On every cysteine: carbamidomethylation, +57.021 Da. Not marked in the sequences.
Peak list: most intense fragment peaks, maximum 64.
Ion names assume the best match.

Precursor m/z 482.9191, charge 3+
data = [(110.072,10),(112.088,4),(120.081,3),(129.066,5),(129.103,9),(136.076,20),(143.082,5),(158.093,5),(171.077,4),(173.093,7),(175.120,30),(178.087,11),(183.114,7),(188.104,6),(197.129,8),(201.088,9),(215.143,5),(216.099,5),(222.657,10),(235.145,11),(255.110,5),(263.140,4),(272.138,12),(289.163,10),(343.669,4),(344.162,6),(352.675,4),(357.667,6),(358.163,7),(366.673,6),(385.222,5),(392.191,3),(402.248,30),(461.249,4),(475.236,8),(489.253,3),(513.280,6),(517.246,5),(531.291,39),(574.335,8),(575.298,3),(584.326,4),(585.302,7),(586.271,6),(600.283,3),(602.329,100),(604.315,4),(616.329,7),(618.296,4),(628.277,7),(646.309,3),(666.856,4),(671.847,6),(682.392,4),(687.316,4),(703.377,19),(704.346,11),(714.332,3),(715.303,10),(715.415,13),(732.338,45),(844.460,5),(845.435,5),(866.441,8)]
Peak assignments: 175.120 y1; 531.291 y4; 602.329 y5; 715.415 y6; 616.329 y11²⁺; 129.066 b2; 216.099 b3; 732.338 b8; 158.093 y1-NH3; 513.280 y4-H2O; 585.302 y5-NH3; 255.110 b4-H2O; 714.332 b8-H2O; 188.104 a3; 704.346 a8; 112.088 Imm-R-NH3
Best candidate: AGSGSVCLLADQLR (45%) / AGSGSVCLALDQLR (30%) / something unlisted (25%)
Observed mass: 1445.735 Da

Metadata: The biological material was derived from Homo sapiens. Sample conditions: material: integrin adhesion complexes from keratinocytes; time: 72 h culture; extract: DTBP-crosslinked integrin adhesion complex isolation, in-gel trypsin digestion. Protein cleavage by trypsin. Source instrument: Q Exactive HF.